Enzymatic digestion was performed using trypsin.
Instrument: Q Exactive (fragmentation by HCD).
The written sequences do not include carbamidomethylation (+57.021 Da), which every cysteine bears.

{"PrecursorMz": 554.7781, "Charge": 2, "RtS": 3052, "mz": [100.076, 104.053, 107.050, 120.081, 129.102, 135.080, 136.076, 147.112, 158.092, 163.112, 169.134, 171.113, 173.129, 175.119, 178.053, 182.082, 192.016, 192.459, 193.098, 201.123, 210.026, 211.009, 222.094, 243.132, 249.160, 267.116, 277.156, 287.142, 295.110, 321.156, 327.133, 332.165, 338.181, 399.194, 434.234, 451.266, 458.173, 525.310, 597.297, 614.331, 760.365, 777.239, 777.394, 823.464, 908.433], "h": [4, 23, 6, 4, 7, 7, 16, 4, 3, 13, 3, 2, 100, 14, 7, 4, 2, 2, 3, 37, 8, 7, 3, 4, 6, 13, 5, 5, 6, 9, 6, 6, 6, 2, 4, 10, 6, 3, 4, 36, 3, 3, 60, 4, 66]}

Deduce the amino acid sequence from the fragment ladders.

Converting the precursor at m/z 554.7781 (2+) to neutral mass gives 1107.542 Da.

Take water plus a proton (19.018) as the start and read the y series from the C-terminus:
y1 175.119: +156.101 = R
y2 338.181: +163.062 = Y
y3 451.266: +113.085 = L/I
y4 614.331: +163.065 = Y
y5 777.394: +163.063 = Y
y6 908.433: +131.039 = M
Step from the last y ion to MH+: 200.12 = a gap that fits L/I + S, or T + V (order open)

For the b series, read from the N-terminus and start from a proton (1.007):
b2 201.123: +200.116 = a gap that fits L/I + S, or T + V (order open)
b3 332.165: +131.042 = M

These steps get as far as [200.116]MYYLYR, leaving the gaps open. Leu and Ile weigh the same, so both are written L.

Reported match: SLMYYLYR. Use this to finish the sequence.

200.116: SL, 200.116 by calculation
Calculated mass 1107.542 Da; observed 1107.542 Da.

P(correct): 99%
Peaks accounted for: y1 (175.119), y2 (338.181), y3 (451.266), y4 (614.331), y5 (777.394), y6 (908.433), b2 (201.123), b3 (332.165), y1-NH3 (158.092), y2-NH3 (321.156), y5-NH3 (760.365), a2 (173.129), YL-CO internal (249.160), MY-CO internal (267.116), YL internal (277.156), MY internal (295.110), YY internal (327.133), MYY internal (458.173), immonium M (104.053), immonium Y (136.076)